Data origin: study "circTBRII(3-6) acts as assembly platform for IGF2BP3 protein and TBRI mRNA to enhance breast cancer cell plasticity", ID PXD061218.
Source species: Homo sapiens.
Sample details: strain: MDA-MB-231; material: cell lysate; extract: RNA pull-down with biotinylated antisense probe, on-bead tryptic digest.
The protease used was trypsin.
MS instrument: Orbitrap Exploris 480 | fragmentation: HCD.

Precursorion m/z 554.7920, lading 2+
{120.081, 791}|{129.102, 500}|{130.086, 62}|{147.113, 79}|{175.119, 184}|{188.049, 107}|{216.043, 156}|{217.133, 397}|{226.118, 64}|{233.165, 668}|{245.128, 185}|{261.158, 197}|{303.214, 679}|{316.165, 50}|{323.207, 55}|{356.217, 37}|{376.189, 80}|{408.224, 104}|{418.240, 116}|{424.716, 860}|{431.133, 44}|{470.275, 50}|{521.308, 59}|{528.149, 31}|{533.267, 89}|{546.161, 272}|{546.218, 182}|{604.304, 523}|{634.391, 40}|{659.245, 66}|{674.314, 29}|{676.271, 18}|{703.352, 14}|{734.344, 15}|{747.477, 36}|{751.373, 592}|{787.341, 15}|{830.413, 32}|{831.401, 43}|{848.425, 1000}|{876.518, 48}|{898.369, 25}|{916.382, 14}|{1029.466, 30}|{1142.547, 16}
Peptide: FLPFADDKR
Certainty: very high, 99%
Elemental formula: C52H77N13O14
Error: -1.7 ppm
Matched intensity: 78%
Bonds covered: 7 of 8
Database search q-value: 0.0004
Protein match: X-ray repair cross-complementing protein 6 (XRCC6, P12956)
Protein positions: 436-444
Neutral mass: 1107.569 Da
Residues the ladder does not order: F1-L2
Annotation:
{120.081, 791} (imm F)|{129.102, 500} (n/a)|{130.086, 62} (n/a)|{147.113, 79} (n/a)|{175.119, 184} (y1)|{188.049, 107} (n/a)|{216.043, 156} (n/a)|{217.133, 397} (internal PF-CO)|{226.118, 64} (n/a)|{233.165, 668} (a2)|{245.128, 185} (internal PF)|{261.158, 197} (b2)|{303.214, 679} (y2)|{316.165, 50} (internal PFA)|{323.207, 55} (n/a)|{356.217, 37} (n/a)|{376.189, 80} (y6++)|{408.224, 104} (n/a)|{418.240, 116} (y3)|{424.716, 860} (y7++)|{431.133, 44} (n/a)|{470.275, 50} (n/a)|{521.308, 59} (n/a)|{528.149, 31} (n/a)|{533.267, 89} (y4)|{546.161, 272} (n/a)|{546.218, 182} (internal PFADD)|{604.304, 523} (y5)|{634.391, 40} (n/a)|{659.245, 66} (n/a)|{674.314, 29} (internal PFADDK)|{676.271, 18} (n/a)|{703.352, 14} (n/a)|{734.344, 15} (y6-NH3)|{747.477, 36} (n/a)|{751.373, 592} (y6)|{787.341, 15} (n/a)|{830.413, 32} (y7-H2O)|{831.401, 43} (y7-NH3)|{848.425, 1000} (y7)|{876.518, 48} (n/a)|{898.369, 25} (n/a)|{916.382, 14} (n/a)|{1029.466, 30} (n/a)|{1142.547, 16} (n/a)